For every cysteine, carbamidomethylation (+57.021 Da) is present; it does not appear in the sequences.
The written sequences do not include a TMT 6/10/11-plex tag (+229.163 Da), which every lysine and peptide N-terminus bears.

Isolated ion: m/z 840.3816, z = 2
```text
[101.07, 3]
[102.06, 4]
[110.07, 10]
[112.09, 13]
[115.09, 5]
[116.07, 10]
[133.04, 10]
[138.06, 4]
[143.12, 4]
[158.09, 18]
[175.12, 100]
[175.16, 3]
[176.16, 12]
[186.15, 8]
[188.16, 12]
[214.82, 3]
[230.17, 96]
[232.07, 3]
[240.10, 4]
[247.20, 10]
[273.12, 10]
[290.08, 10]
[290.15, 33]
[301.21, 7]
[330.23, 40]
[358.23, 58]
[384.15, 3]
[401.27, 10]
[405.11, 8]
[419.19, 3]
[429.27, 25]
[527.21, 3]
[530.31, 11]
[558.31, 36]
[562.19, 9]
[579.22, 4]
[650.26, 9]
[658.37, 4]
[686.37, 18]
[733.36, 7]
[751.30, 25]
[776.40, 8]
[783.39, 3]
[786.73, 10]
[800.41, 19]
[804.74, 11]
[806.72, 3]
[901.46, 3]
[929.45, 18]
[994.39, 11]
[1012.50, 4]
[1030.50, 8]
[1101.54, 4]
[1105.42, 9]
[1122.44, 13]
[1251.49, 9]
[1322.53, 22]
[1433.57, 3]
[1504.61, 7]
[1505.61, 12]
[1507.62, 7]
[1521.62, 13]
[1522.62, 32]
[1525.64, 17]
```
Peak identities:
ion	m/z
y1	175.12
tag ion	230.17
b1	358.23
a1	330.23
b3	558.31
y2	290.15
b2	429.27
y6	751.30
y11	1322.53
b5	800.41
y1-17	158.09
b4	686.37
b6	929.45
imm(R-17)	112.09
y9	1122.44
y8	994.39
a3	530.31
y2-17	273.12
internal CE	290.08
imm(C(cam))	133.04
a2	401.27
y5	650.26
y10	1251.49
y4-17	562.19
y9-17	1105.42
internal CED	405.11
b7	1030.50
imm(E)	102.06
b8	1101.54
a4	658.37
y4	579.22
b7-18	1012.50
b5-17	783.39
a6	901.46
imm(Q)	101.07
internal AC	232.07
y3	419.19
Candidate: QAEQNETACEDR (99%)
Theoretical neutral mass: 1678.7420 Da
Matched intensity: 75%
Bonds covered: 11 of 11
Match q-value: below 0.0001
From protein: Uridine-cytidine kinase-like 1 (Uckl1, Q91YL3)
Organism: Mus musculus
Order not fixed by the main ion series: none

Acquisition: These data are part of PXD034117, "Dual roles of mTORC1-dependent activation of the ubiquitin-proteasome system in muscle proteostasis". The sample originates from Mus musculus. Experimental condition: material: skeletal muscle. Proteins were proteolysed with trypsin. For these measurements the instrument was Q Exactive HF.